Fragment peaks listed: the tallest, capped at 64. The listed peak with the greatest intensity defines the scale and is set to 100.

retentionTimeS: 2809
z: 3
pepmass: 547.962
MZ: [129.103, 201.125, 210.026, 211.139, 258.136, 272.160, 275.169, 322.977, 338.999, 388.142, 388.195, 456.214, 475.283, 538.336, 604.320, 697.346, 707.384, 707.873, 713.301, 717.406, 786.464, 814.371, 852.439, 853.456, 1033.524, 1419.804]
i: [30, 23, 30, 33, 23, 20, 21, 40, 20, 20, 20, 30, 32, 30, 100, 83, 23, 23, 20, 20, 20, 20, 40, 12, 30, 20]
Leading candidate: EVPLVASNDIESLQK
Posterior probability: 90%
PTMs: none; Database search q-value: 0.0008
Annotation: 129.103 [y1-H2O], 201.125 [a2], 275.169 [y2], 388.142 [internal ASND], 475.283 [y4], 604.320 [y5], 707.384 [y13^2], 717.406 [y6], 1033.524 [y9]

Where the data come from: The proteins underwent trypsin digestion.